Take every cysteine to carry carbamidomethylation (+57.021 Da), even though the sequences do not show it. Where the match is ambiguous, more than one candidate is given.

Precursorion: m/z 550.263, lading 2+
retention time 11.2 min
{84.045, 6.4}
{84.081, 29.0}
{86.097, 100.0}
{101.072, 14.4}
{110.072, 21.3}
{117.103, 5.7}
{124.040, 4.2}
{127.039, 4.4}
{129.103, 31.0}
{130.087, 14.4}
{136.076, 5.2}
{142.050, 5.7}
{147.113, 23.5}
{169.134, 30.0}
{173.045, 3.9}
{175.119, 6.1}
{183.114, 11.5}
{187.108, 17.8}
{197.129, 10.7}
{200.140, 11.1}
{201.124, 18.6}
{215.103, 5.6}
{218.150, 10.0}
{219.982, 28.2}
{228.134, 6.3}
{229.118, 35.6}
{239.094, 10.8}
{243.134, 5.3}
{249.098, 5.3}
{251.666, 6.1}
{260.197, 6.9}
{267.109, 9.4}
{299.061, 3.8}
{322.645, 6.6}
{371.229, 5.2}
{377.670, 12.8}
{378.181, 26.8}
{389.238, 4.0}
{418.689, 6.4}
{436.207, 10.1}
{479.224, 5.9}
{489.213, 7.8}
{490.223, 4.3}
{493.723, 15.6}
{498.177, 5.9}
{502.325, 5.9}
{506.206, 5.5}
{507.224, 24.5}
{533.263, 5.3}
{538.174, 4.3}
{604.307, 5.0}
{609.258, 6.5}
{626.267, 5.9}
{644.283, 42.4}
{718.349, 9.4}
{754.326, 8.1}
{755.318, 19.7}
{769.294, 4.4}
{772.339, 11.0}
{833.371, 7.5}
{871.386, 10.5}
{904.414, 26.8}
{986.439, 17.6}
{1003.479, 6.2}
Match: IDVQHECAK
Confidence in the match: near certain
Other contenders: nothing close
Calculated mass: 1098.5128 Da
Bonds covered: 8 of 8
Organism: Plasmodium falciparum
Neutral mass: 1098.511 Da
Order taken from the database: none
Peaks accounted for:
imm. E-H2O: 84.045
imm. K-NH3: 84.081
imm. L/I: 86.097
imm. Q: 101.072
imm. H: 110.072
y1-H2O: 129.103
y1-NH3: 130.087
y1: 147.113
internal DV-CO: 187.108
y2-H2O: 200.140
a2: 201.124
internal DV: 215.103
y2: 218.150
internal VQ: 228.134
b2: 229.118
internal HE-H2O: 249.098
internal HE: 267.109
y5++: 322.645
y6-H2O++: 377.670
y3: 378.181
y7++: 436.207
y4-H2O: 489.213
y8++: 493.723
internal HECA: 498.177
y4: 507.224
y5-H2O: 626.267
y5: 644.283
y6-H2O: 754.326
y6-NH3: 755.318
y6: 772.339
y8: 986.439

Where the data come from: The sample material stems from Plasmodium falciparum 3D7. Digestion enzyme: trypsin. Acquisition details: instrument Q Exactive HF, fragmentation HCD.